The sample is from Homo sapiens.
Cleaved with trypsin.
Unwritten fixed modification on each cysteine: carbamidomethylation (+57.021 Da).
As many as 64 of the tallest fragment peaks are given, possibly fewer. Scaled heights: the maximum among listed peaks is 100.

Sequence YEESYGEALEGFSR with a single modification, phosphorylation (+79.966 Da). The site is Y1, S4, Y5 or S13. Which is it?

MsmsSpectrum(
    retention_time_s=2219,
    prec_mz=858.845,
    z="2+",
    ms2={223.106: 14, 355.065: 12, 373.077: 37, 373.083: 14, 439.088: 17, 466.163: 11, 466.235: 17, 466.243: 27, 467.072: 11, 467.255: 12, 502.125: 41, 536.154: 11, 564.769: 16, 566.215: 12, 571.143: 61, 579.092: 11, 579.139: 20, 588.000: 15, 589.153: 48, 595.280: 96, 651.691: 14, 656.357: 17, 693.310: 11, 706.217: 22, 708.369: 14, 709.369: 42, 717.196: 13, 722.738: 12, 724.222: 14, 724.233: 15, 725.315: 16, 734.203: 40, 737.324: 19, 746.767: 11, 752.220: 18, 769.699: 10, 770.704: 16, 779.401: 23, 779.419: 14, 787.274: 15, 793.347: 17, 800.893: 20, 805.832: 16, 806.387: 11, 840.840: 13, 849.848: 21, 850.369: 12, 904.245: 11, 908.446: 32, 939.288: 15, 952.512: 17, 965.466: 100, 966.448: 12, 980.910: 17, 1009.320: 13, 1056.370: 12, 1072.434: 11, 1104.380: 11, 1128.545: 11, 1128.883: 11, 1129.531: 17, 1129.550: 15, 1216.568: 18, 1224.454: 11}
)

The modification resides on Y1; written in full, Y[+79.9663]EESYGEALEGFSR. Modification at Y1 explains b2 at 373.077, b3 at 502.125 and y13^2 at 737.324; modification at S4 does not. Checked against b2 at 373.077, b3 at 502.125 and b4 at 589.153: Y1 fits, no fit for Y5. The evidence from b4 at 589.153, y5 at 595.280 and y9 at 965.466 fits Y1 and not S13.

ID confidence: 99%
Peak assignments: b2-H2O at 355.065; b2 at 373.077; y4 at 466.243; b3 at 502.125; y10^2 at 564.769; b4-H2O at 571.143; b4 at 589.153; y5 at 595.280; y6 at 708.369; a5 at 724.222; b5-H2O at 734.203; y13^2 at 737.324; b5 at 752.220; y7 at 779.401; p-H2O^2 at 849.848; y8 at 908.446; y9 at 965.466; b8 at 1009.320; b9-H2O at 1104.380; y10 at 1128.545; y10+i at 1129.550